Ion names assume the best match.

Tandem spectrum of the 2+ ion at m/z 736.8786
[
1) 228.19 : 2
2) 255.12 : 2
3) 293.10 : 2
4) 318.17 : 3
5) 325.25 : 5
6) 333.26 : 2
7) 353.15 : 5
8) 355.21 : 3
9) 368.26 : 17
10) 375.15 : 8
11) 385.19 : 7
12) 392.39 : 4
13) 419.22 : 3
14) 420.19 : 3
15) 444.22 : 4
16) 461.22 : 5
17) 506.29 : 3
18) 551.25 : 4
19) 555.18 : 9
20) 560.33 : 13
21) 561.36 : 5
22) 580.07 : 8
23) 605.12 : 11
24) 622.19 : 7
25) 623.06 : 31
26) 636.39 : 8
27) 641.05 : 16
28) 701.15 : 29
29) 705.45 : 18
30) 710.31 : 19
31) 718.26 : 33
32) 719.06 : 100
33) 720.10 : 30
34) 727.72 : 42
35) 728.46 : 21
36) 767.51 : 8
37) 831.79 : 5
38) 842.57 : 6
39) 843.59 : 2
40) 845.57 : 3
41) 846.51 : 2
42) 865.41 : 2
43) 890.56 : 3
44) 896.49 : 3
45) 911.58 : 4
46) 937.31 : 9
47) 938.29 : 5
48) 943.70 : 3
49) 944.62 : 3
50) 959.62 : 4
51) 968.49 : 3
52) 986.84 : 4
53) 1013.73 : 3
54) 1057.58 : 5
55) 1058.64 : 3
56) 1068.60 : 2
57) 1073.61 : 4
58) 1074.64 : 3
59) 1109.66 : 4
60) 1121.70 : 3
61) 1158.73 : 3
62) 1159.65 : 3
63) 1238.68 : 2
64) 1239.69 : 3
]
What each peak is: y3 +SVK (333.26) | y4 +Q (461.22) | y5 +V (560.33) | y7 +VW (845.57) | y8 +N (959.62) | y9 +N (1073.61) | y2-H2O (228.19) | y4-NH3 (444.22) | b7-NH3 (710.31) | b8-NH3 (896.49) | parent-H2O^2+ (727.72) | y5 isotope (561.36) | y7 isotope (846.51) | y9 isotope (1074.64)
Sequence: QGDVNNVWVQSVK
Match confidence: 0.99
Modified residues: none
Calculated mass: 1471.7419 Da
Mass error: +0.5 ppm
Share of listed intensity explained: 19%
Bond coverage: 6 of 12
Observed mass: 1471.743 Da

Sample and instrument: The sample was prepared from Saccharomyces cerevisiae. The study asks whether the histone H3K4 methyltransferase complex SET1C/COMPASS interacts with and methylates the SWI/SNF remodeler subunit Snf2 in vivo. GFP-tagged Snf2 was affinity-purified with GFP nanobodies from wild-type and set1 deletion yeast strains (three biological replicates each, plus untagged controls), and co-purifying proteins and modifications were identified by LC-MS/MS. The enzyme used for digestion was trypsin. Analysis was carried out on Orbitrap Fusion. The fragment scans are low resolution (about ±0.5 m/z).